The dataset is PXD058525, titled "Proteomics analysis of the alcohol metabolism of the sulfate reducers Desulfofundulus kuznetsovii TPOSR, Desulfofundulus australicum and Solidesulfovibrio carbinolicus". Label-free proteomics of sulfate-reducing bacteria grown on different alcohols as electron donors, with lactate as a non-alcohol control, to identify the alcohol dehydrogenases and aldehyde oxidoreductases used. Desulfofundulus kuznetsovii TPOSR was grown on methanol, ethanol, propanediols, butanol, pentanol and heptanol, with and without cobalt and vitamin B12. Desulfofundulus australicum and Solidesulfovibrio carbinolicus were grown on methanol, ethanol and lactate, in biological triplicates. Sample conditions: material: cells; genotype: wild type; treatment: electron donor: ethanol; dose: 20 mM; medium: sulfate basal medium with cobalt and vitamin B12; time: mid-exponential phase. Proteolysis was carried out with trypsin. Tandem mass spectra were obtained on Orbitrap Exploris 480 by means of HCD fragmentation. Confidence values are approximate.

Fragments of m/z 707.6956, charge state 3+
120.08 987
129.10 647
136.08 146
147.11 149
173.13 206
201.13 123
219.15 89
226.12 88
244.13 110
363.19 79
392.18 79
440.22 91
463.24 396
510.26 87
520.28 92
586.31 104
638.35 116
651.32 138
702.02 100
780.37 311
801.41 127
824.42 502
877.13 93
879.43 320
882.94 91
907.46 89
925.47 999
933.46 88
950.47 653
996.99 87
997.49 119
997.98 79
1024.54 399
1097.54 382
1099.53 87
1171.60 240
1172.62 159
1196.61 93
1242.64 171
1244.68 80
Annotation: 120.08 imm. F, 129.10 y1-18, 136.08 imm. Y, 147.11 y1, 173.13 VT-28 internal, 201.13 VT internal, 226.12 b2-18, 244.13 b2, 363.19 y3, 392.18 DLY internal, 440.22 b7^2, 463.24 y8^2, 510.26 y4, 520.28 b4, 586.31 y10^2, 638.35 y5, 651.32 b5, 702.02 parent-17^3, 780.37 b6, 801.41 y14^2, 824.42 y7, 879.43 b7, 882.94 y15^2, 907.46 y8-18, 925.47 y8, 950.47 b8, 996.99 y17^2, 997.49 y17^2 13C, 1024.54 y9, 1097.54 b9, 1171.60 y10, 1196.61 b10, 1242.64 y11
Interpretation: KDLYMEVAFVTGEKFSEK
Assignment confidence: 99%
Calculated monoisotopic mass: 2120.0500 Da
Mass error: +7.1 ppm
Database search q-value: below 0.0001
Protein match: Phenylacetate--CoA ligase family protein (C3Y92_07680, A0A4P6HKR7)
Neutral mass: 2120.065 Da